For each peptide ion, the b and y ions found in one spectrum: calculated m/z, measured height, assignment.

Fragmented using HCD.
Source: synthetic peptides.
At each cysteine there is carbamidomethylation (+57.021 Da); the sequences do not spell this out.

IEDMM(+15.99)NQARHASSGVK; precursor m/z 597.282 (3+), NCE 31
#1 mz 147.113 abund 12 <y1>
#2 mz 243.134 abund 25 <b2>
#3 mz 246.181 abund 2 <y2>
#4 mz 358.161 abund 10 <b3>
#5 mz 421.236 abund 2 <y8^2>
#6 mz 456.754 abund 2 <y9^2>
#7 mz 477.267 abund 8 <y5>
#8 mz 577.805 abund 9 <y11^2>
#9 mz 651.323 abund 8 <y12^2>
#10 mz 685.363 abund 4 <y7>
#11 mz 716.843 abund 22 <y13^2>
#12 mz 772.833 abund 3 <b14^2>
#13 mz 774.356 abund 100 <y14^2>
#14 mz 838.878 abund 69 <y15^2>

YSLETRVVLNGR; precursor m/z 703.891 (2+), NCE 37
#1 mz 175.119 abund 43 <y1>
#2 mz 232.140 abund 13 <y2>
#3 mz 251.103 abund 33 <b2>
#4 mz 346.183 abund 40 <y3>
#5 mz 457.780 abund 100 <y8^2>
#6 mz 459.267 abund 11 <y4>
#7 mz 522.301 abund 11 <y9^2>
#8 mz 558.336 abund 33 <y5>
#9 mz 657.404 abund 45 <y6>
#10 mz 948.515 abund 14 <b8>

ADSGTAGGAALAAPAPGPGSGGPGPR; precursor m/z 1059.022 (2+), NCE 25
#1 mz 175.119 abund 1 <y1>
#2 mz 187.071 abund 1 <b2>
#3 mz 272.172 abund 2 <y2>
#4 mz 274.103 abund 1 <b3>
#5 mz 329.193 abund 1 <y3>
#6 mz 331.125 abund 1 <b4>
#7 mz 426.246 abund 4 <y4>
#8 mz 432.173 abund 2 <b5>
#9 mz 483.267 abund 3 <y5>
#10 mz 503.210 abund 5 <b6>
#11 mz 540.289 abund 5 <y6>
#12 mz 552.283 abund 1 <y13^2>
#13 mz 560.231 abund 3 <b7>
#14 mz 587.802 abund 1 <y14^2>
#15 mz 617.253 abund 5 <b8>
#16 mz 623.320 abund 1 <y15^2>
#17 mz 627.321 abund 2 <y7>
#18 mz 679.862 abund 1 <y16^2>
#19 mz 688.290 abund 14 <b9>
#20 mz 759.327 abund 19 <b10>
#21 mz 779.410 abund 1 <y19^2>
#22 mz 781.395 abund 5 <y9>
#23 mz 807.921 abund 1 <y20^2>
#24 mz 838.417 abund 3 <y10>
#25 mz 843.440 abund 1 <y21^2>
#26 mz 872.411 abund 19 <b11>
#27 mz 922.474 abund 1 <y23^2>
#28 mz 935.469 abund 47 <y11>
#29 mz 943.448 abund 23 <b12>
#30 mz 965.990 abund 1 <y24^2>
#31 mz 1006.506 abund 4 <y12>
#32 mz 1014.485 abund 25 <b13>
#33 mz 1103.559 abund 100 <y13>
#34 mz 1111.538 abund 1 <b14>
#35 mz 1174.596 abund 35 <y14>
#36 mz 1182.575 abund 6 <b15>
#37 mz 1245.633 abund 25 <y15>
#38 mz 1279.628 abund 1 <b16>
#39 mz 1336.649 abund 1 <b17>
#40 mz 1358.718 abund 11 <y16>
#41 mz 1429.755 abund 8 <y17>
#42 mz 1490.723 abund 1 <b19>
#43 mz 1500.792 abund 2 <y18>
#44 mz 1557.813 abund 2 <y19>
#45 mz 1577.755 abund 1 <b20>
#46 mz 1614.835 abund 3 <y20>
#47 mz 1685.872 abund 1 <y21>
#48 mz 1691.798 abund 1 <b22>

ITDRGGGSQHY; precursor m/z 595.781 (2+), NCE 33
#1 mz 215.139 abund 3 <b2>
#2 mz 319.140 abund 31 <y2>
#3 mz 431.202 abund 6 <y8^2>
#4 mz 486.267 abund 3 <b4>
#5 mz 505.244 abund 26 <b10^2>
#6 mz 539.239 abund 3 <y10^2>
#7 mz 744.363 abund 11 <b8>
#8 mz 872.422 abund 100 <b9>
#9 mz 976.423 abund 3 <y9>
#10 mz 1077.471 abund 5 <y10>

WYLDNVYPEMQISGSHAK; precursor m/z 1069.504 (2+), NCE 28
#1 mz 350.150 abund 14 <b2>
#2 mz 463.234 abund 5 <b3>
#3 mz 499.262 abund 4 <y5>
#4 mz 578.261 abund 7 <b4>
#5 mz 586.294 abund 9 <y6>
#6 mz 592.790 abund 2 <y11^2>
#7 mz 674.322 abund 5 <y12^2>
#8 mz 692.304 abund 2 <b5>
#9 mz 699.378 abund 3 <y7>
#10 mz 791.372 abund 19 <b6>
#11 mz 827.437 abund 5 <y8>
#12 mz 838.391 abund 2 <y15^2>
#13 mz 894.933 abund 6 <y16^2>
#14 mz 954.436 abund 11 <b7>
#15 mz 958.477 abund 7 <y9>
#16 mz 976.465 abund 2 <y17^2>
#17 mz 1051.488 abund 5 <b8>
#18 mz 1087.520 abund 5 <y10>
#19 mz 1184.573 abund 100 <y11>
#20 mz 1347.636 abund 57 <y12>
#21 mz 1446.705 abund 8 <y13>
#22 mz 1560.748 abund 5 <y14>

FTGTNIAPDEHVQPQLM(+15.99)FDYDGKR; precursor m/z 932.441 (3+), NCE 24
#1 mz 175.119 abund 5 <y1>
#2 mz 249.123 abund 16 <b2>
#3 mz 306.145 abund 1 <b3>
#4 mz 360.235 abund 12 <y3>
#5 mz 407.193 abund 9 <b4>
#6 mz 475.262 abund 2 <y4>
#7 mz 521.235 abund 9 <b5>
#8 mz 524.232 abund 2 <y8^2>
#9 mz 580.774 abund 1 <y9^2>
#10 mz 592.273 abund 2 <b11^2>
#11 mz 634.320 abund 23 <b6>
#12 mz 638.326 abund 8 <y5>
#13 mz 641.807 abund 1 <b12^2>
#14 mz 693.330 abund 32 <y11^2>
#15 mz 705.357 abund 15 <b7>
#16 mz 705.836 abund 5 <b13^2>
#17 mz 753.353 abund 2 <y6>
#18 mz 754.362 abund 1 <b14^2>
#19 mz 757.359 abund 4 <y12^2>
#20 mz 806.893 abund 1 <y13^2>
#21 mz 818.392 abund 1 <b15^2>
#22 mz 874.934 abund 2 <b16^2>
#23 mz 875.422 abund 6 <y14^2>
#24 mz 900.421 abund 6 <y7>
#25 mz 917.436 abund 3 <b9>
#26 mz 939.944 abund 12 <y15^2>
#27 mz 948.451 abund 1 <b17^2>
#28 mz 997.457 abund 3 <y16^2>
#29 mz 1045.984 abund 90 <y17^2>
#30 mz 1046.479 abund 97 <b10>
#31 mz 1079.499 abund 1 <b19^2>
#32 mz 1081.502 abund 100 <y18^2>
#33 mz 1138.044 abund 23 <y19^2>
#34 mz 1160.541 abund 2 <y9>
#35 mz 1183.538 abund 2 <b11>
#36 mz 1195.066 abund 20 <y20^2>
#37 mz 1245.589 abund 4 <y21^2>
#38 mz 1274.100 abund 19 <y22^2>
#39 mz 1282.606 abund 2 <b12>
#40 mz 1324.624 abund 1 <y23^2>
#41 mz 1385.652 abund 14 <y11>
#42 mz 1410.665 abund 8 <b13>
#43 mz 1513.710 abund 3 <y12>